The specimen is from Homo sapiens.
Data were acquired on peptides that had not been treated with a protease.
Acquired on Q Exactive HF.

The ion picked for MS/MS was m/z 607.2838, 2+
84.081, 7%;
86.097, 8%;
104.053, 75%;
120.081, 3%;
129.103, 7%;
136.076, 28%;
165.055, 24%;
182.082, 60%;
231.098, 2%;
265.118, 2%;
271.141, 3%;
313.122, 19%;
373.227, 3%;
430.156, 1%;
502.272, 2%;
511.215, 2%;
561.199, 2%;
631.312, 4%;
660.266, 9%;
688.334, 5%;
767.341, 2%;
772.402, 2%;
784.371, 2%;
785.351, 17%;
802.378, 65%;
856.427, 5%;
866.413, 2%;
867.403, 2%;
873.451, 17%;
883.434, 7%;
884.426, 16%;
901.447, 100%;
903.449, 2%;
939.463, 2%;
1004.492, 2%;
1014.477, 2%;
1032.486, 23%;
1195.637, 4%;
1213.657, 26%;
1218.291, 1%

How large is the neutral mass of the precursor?
Neutral mass: 1212.553 Da; formula: (m/z − 1.00728) × 2.

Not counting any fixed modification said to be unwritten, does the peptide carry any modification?
Nope.

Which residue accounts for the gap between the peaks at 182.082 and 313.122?
The gap equals 131.040 and corresponds to methionine (M), which has a residue mass of 131.040.

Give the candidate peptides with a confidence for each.
KLMEEGNVMY
Reliability: confident, 99%

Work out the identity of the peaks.
84.081 → imm(K-NH3)
86.097 → imm(L/I)
104.053 → imm(M)
136.076 → imm(Y)
182.082 → y1
271.141 → int. GNV
313.122 → y2
373.227 → b3
430.156 → int. EEGN
502.272 → b4
631.312 → b5
688.334 → b6
784.371 → b7-H2O
785.351 → b7-NH3
802.378 → b7
873.451 → a8
883.434 → b8-H2O
884.426 → b8-NH3
901.447 → b8
1004.492 → a9
1014.477 → b9-H2O
1032.486 → b9

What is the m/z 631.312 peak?
m/z 631.312, ion b5, the first 5 residues (KLMEE), charge 1+.